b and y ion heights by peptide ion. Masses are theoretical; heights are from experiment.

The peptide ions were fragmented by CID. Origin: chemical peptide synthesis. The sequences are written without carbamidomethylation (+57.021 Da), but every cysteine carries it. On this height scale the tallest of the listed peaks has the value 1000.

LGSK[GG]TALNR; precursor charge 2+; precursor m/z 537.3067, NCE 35
171.1128 (I=30) b2
175.1190 (I=180) y1
258.1448 (I=30) b3
289.1619 (I=260) y2
402.2459 (I=370) y3
408.7379 (I=330) y6^2+
450.2509 (I=50) b8^2+
452.2540 (I=840) y7^2+
473.2831 (I=500) y4
480.7647 (I=890) y8^2+
500.2827 (I=310) b4
574.3307 (I=1000) y5
601.3304 (I=160) b5
672.3675 (I=150) b6
785.4516 (I=160) b7
816.4686 (I=110) y6
899.4945 (I=150) b8
903.5007 (I=60) y7
960.5221 (I=60) y8

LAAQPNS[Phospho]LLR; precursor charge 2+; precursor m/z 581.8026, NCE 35
175.1190 (I=40) y1
185.1284 (I=100) b2
256.1656 (I=90) b3
288.2030 (I=40) y2
384.2242 (I=230) b4
390.1942 (I=60) y6^2+
401.2871 (I=20) y3
454.2235 (I=100) y7^2+
481.2769 (I=30) b5
489.7420 (I=310) y8^2+
525.2606 (I=240) y9^2+
568.2855 (I=40) y4
682.3284 (I=70) y5
762.3182 (I=10) b7
779.3811 (I=1000) y6
978.4768 (I=70) y8
988.4863 (I=30) b9

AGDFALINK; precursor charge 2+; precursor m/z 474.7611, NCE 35
147.1128 (I=100) y1
244.0928 (I=550) b3
261.1557 (I=530) y2
353.2183 (I=40) y6^2+
374.2398 (I=770) y3
391.1612 (I=300) b4
410.7318 (I=260) y7^2+
439.2425 (I=50) y8^2+
462.1983 (I=490) b5
487.3239 (I=710) y4
558.3610 (I=1000) y5
575.2824 (I=710) b6
688.3665 (I=490) b7
705.4294 (I=540) y6
802.4094 (I=140) b8
820.4564 (I=370) y7
877.4778 (I=110) y8

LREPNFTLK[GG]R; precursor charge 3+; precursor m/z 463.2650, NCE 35
175.1190 (I=80) y1
209.1321 (I=20) y2^2+
265.6741 (I=100) y3^2+
270.1924 (I=50) b2
305.6690 (I=180) b5^2+
316.1979 (I=300) y4^2+
379.2032 (I=290) b6^2+
389.7321 (I=300) y5^2+
399.2350 (I=260) b3
417.2568 (I=590) y2
429.7271 (I=330) b7^2+
486.2691 (I=180) b8^2+
495.2800 (I=130) y7^2+
496.2878 (I=30) b4
530.3409 (I=1000) y3
607.3380 (I=80) b9^2+
610.3307 (I=390) b5
631.3886 (I=610) y4
637.8518 (I=170) y9^2+
757.3992 (I=190) b6
778.4570 (I=90) y5
858.4468 (I=70) b7
971.5309 (I=20) b8